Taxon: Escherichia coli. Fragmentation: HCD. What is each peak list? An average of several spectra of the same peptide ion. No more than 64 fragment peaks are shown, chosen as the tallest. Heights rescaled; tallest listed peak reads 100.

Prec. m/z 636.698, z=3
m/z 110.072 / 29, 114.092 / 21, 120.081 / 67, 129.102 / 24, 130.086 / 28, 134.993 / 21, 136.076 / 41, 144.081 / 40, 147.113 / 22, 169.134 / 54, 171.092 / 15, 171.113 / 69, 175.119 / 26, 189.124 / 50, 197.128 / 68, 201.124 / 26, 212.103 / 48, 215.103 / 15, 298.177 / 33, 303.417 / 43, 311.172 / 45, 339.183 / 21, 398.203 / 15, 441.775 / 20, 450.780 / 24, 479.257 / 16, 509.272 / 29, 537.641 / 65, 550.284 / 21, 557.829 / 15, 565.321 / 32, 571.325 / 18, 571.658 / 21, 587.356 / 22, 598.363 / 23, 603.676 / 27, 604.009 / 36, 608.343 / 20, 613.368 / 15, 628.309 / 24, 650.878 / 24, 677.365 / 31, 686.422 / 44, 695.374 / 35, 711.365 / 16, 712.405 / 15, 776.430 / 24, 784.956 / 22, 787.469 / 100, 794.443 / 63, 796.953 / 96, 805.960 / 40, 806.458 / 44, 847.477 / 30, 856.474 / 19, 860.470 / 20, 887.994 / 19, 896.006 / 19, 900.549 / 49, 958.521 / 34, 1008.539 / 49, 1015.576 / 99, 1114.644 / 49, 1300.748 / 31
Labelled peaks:
189.124	y1 +K[+42.0106]
587.356	y4 +RLE
686.422	y5 +V
787.469	y6 +T
900.549	y7 +L
450.780	y7^2
1015.576	y8 +D
1114.644	y9 +V
557.829	y9^2
1300.748	y11 +SV
650.878	y11^2
805.960	y14^2 +PNV
537.641	y14^3
856.474	y15^2 +T
571.325	y15^3
603.676	y16^3 +P
197.128	b2 +VP
298.177	b3 +T
509.272	b5 +PN
608.343	b6 +V
695.374	b7 +S
794.443	b8 +V
1008.539	b10 +VD
171.113	y1-H2O
441.775	y7-H2O^2
598.363	y10-H2O^2
796.953	y14-H2O^2
847.477	y15-H2O^2
896.006	y16-H2O^2
677.365	b7-H2O
776.430	b8-H2O
169.134	a2
201.124	internal-TV
212.103	internal-PN
215.103	internal-VD
311.172	internal-PNV
398.203	internal-PNVS
571.658	y15^3 iso1
604.009	y16^3 iso1
806.458	y14^2 iso1
Likeliest peptide: VPTPNVSVVDLTVRLEK[+42.0106]
Match confidence: 98%
Could also be: none found
PTMs: acetylation on K17
Calculated mass: 1907.0728 Da
Matched intensity: 72%
Bond coverage: 13 of 16
Protein match: Glyceraldehyde-3-phosphate dehydrogenase A (gapA, P0A9B2)
Taxon: Escherichia coli
Stretches of unproven order: P4-N5, R14-E16